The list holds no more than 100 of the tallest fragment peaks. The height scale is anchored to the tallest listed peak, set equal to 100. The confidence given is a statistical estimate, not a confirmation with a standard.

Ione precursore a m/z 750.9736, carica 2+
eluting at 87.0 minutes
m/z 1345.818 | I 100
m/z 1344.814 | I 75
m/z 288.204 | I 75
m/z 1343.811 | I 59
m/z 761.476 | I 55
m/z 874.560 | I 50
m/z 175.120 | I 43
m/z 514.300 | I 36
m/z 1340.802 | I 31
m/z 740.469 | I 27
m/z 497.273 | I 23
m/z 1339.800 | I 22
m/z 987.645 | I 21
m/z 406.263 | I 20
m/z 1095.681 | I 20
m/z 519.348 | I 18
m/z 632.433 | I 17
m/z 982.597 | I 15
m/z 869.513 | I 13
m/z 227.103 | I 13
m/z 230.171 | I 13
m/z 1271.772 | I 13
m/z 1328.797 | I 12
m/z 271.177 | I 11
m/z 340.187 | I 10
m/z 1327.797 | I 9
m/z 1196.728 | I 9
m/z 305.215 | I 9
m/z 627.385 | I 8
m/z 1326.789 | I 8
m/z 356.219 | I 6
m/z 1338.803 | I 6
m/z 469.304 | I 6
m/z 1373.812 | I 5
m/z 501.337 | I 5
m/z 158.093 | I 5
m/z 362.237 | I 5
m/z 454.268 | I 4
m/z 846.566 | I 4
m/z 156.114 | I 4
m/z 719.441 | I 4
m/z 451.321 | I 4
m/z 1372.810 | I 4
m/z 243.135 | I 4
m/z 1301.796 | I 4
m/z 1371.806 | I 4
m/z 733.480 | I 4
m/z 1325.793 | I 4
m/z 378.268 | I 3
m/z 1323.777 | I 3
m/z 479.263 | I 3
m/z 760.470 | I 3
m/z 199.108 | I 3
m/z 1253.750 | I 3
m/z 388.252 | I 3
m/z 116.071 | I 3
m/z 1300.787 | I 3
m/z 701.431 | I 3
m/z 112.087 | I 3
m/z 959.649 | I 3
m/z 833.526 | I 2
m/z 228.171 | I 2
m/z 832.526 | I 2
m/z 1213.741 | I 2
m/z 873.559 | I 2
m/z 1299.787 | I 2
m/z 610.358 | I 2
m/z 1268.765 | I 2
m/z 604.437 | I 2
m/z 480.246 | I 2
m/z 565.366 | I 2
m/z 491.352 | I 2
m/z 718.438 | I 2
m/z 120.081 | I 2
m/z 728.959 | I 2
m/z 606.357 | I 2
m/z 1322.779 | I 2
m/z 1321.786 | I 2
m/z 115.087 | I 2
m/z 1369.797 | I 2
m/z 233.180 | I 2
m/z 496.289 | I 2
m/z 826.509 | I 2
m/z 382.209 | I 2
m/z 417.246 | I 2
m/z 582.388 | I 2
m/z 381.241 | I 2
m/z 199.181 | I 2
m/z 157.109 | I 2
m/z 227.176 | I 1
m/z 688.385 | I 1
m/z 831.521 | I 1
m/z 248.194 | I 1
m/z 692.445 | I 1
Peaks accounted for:
ion	m/z
Imm-R-NH3	112.087
y1-H2O	157.109
y1-NH3	158.093
y1	175.120
internal-PE-CO	199.108
internal-LL-CO	199.181
internal-PE	227.103
internal-LL	227.176
internal-LE	243.135
y2-NH3	271.177
y2	288.204
tag ion	305.215
internal-IPE	340.187
internal-LLE	356.219
a1	378.268
b1	406.263
y3	417.246
internal-LLEL	469.304
a2	491.352
y4-H2O	496.289
y4-NH3	497.273
b2-H2O	501.337
y4	514.300
b2	519.348
a3	604.437
y5-NH3	610.358
y5	627.385
b3	632.433
a4	733.480
y6	740.469
b4	761.476
a5	846.566
y7	869.513
b5	874.560
a6	959.649
y8	982.597
b6	987.645
y9	1095.681
b8	1213.741
Matches: {"(tmtpro)-TLLELIPELR": "very strong"}
Mods: a TMTpro tag on the N-terminus
Theoretical neutral mass: 1499.9248 Da
Mass error: +5.2 ppm
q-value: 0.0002
Protein match: Leucine-rich PPR motif-containing protein, mitochondrial (Lrpprc, Q6PB66)
Taxon: Mus musculus
Order not fixed by the main ion series: none

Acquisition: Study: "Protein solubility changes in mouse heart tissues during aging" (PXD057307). The analysed material came from Mus musculus. Conditions of this sample: material: heart tissue; fraction: 31. The digest was prepared with trypsin. Fragment spectra were generated by HCD and measured on Q Exactive HF.